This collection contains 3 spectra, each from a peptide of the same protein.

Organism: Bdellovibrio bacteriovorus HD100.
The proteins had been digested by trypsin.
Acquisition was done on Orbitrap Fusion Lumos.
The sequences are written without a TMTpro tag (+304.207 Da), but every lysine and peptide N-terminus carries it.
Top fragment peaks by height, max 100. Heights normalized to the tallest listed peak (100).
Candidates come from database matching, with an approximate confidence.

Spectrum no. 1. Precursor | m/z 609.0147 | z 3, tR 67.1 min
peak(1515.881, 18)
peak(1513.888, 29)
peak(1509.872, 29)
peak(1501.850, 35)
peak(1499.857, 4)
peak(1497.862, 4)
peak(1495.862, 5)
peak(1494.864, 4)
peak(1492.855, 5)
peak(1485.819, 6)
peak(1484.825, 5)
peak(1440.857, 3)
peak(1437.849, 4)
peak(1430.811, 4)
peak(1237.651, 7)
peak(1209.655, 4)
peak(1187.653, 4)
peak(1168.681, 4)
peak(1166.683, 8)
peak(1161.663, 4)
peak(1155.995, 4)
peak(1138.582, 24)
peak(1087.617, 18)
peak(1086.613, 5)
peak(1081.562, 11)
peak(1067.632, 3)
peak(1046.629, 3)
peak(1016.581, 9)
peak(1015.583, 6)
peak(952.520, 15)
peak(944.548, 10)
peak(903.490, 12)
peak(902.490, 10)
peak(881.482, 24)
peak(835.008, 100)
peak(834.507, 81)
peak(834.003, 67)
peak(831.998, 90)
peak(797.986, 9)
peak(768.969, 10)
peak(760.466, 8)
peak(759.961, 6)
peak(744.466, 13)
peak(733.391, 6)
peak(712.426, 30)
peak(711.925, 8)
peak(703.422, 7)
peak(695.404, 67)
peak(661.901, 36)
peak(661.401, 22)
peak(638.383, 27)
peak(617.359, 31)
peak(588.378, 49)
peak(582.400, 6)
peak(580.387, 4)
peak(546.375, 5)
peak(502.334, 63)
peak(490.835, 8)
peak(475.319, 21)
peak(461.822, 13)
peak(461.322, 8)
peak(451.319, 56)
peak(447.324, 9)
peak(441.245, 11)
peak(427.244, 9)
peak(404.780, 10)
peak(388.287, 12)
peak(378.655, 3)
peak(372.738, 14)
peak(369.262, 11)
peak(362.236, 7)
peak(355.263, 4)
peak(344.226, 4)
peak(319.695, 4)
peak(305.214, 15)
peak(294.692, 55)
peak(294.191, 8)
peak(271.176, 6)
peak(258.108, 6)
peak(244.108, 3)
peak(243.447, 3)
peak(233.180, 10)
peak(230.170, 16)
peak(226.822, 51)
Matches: {"GLYGWAEGVHK": "99%"}
Peak annotations:
258.108 internal-AEG
294.692 y2++
305.214 whole tag
344.226 y3++
362.236 b1
372.738 y4++
447.324 a2
451.319 y1
475.319 b2
588.378 y2
638.383 b3
695.404 b4
744.466 y4
881.482 b5
944.548 y6
952.520 b6
1081.562 b7
1138.582 b8
1187.653 y8
1209.655 a9
1237.651 b9
Likely also present: KALGIDDTLIR (3+), giving y4 502.334, y5 617.359, y8 902.490, y9 1015.583, y10 1086.613

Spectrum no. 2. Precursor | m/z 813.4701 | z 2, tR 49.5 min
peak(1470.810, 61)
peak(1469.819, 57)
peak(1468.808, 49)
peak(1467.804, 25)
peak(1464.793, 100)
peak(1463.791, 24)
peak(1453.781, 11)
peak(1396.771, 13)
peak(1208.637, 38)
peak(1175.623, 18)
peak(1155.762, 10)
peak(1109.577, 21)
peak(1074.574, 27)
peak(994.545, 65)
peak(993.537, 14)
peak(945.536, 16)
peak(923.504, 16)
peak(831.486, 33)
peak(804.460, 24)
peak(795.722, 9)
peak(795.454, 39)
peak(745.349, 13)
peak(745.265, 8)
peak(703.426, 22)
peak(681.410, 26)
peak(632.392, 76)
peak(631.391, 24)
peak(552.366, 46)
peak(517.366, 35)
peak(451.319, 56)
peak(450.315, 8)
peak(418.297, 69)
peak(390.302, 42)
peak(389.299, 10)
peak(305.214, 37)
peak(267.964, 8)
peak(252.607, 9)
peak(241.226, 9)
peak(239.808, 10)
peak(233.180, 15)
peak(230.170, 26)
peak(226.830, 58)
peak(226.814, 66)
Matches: {"IVDAQNETK": "99%"}
Peak annotations:
305.214 whole tag
390.302 a1
418.297 b1
451.319 y1
517.366 b2
552.366 y2
632.392 b3
681.410 y3
703.426 b4
795.454 y4
804.460 precursor-H2O++
831.486 b5
923.504 y5
945.536 b6
994.545 y6
1074.574 b7
1109.577 y7
1175.623 b8
1208.637 y8

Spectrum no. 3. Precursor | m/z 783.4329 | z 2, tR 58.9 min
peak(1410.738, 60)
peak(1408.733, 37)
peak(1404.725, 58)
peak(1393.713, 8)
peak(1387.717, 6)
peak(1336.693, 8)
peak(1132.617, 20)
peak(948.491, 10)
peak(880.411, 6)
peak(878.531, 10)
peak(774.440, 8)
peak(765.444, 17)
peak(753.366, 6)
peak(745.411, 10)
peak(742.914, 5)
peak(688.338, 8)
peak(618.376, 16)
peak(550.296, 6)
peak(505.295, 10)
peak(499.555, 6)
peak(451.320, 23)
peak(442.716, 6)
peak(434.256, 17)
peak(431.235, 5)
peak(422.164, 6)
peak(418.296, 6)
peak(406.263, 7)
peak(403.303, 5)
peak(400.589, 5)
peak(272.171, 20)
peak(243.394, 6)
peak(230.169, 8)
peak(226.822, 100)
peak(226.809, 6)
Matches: {"EAIFIQEQQR": "99%"}
Peak annotations:
406.263 a1
431.235 y3
434.256 b1
505.295 b2
618.376 b3
688.338 y5
765.444 b4
774.440 precursor-H2O++
878.531 b5
948.491 y7
1132.617 y9

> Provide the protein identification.
FHA domain-containing protein (Bd0474, Q6MQJ2).

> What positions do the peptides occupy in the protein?
IVDAQNETK (146-154), EAIFIQEQQR (418-427), GLYGWAEGVHK (513-523).

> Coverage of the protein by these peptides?
They account for 30 of the protein's 674 residues (4%).